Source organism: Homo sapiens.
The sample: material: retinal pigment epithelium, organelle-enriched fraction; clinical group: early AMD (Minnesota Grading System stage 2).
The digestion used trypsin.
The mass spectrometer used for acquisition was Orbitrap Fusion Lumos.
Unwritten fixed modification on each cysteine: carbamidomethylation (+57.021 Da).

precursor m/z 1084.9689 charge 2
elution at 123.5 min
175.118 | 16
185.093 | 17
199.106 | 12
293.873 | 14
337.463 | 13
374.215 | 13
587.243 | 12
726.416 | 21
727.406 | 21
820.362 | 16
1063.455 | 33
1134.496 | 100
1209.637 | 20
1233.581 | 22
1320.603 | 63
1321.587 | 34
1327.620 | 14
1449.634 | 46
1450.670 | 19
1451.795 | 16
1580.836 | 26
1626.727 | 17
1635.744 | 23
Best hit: FDPSSWESVANEEMWQAR
P(correct): 0.99
Chemical formula: C95H133N25O32S
Explained intensity: 61%
Protein: Protein O-mannosyl-transferase TMEM260 (TMEM260, Q9NX78)
Protein positions: 576-593
Taxon: Homo sapiens
Precursor neutral mass: 2167.923 Da
Residues whose order the peaks leave open: F1-S5, N11-E12, E13-W15, Q16-A17
Annotation: 175.118 = y1, 374.215 = y3, 820.362 = y6, 1063.455 = y8, 1134.496 = y9, 1233.581 = y10, 1320.603 = y11, 1449.634 = y12, 1635.744 = y13, 185.093 = int PS, 587.243 = int PSSWE